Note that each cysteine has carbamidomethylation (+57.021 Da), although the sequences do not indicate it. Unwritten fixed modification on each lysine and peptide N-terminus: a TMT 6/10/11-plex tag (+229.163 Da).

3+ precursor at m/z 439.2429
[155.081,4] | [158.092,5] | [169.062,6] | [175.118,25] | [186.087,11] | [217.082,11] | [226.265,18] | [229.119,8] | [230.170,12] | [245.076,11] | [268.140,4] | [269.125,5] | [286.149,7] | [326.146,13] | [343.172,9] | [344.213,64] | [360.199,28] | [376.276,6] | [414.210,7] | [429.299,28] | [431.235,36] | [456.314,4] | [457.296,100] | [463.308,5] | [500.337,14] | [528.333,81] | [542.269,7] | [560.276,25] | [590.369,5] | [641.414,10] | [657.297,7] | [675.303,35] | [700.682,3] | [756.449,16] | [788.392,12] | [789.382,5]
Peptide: NLALDEAGQR [firm]
Modified residues: only the fixed ones; Chemical formula: C52[13C]4H95N16[15N]O19; Explained intensity: 88%; Bonds covered: 8 of 9; Taxon: Homo sapiens; Observed mass: 1314.707 Da
Annotated peaks:
[155.081,4] <?> | [158.092,5] <y1-NH3> | [169.062,6] <?> | [175.118,25] <y1> | [186.087,11] <GQ internal> | [217.082,11] <DE-CO internal> | [226.265,18] <?> | [229.119,8] <LD internal> | [230.170,12] <tag ion> | [245.076,11] <DE internal> | [268.140,4] <?> | [269.125,5] <?> | [286.149,7] <y2-NH3> | [326.146,13] <?> | [343.172,9] <y3-NH3> | [344.213,64] <b1> | [360.199,28] <y3> | [376.276,6] <?> | [414.210,7] <y4-NH3> | [429.299,28] <a2> | [431.235,36] <y4> | [456.314,4] <?> | [457.296,100] <b2> | [463.308,5] <?> | [500.337,14] <a3> | [528.333,81] <b3> | [542.269,7] <y5-H2O> | [560.276,25] <y5> | [590.369,5] <?> | [641.414,10] <b4> | [657.297,7] <y6-H2O> | [675.303,35] <y6> | [700.682,3] <?> | [756.449,16] <b5> | [788.392,12] <y7> | [789.382,5] <?>

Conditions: Origin (species): Homo sapiens. The sample: strain: SaOS-2; material: osteosarcoma cells; tmt mix: MST4 overexpression and empty vector control, three replicates each. Peptides were produced with trypsin as the protease. Acquisition: HCD on Orbitrap Fusion.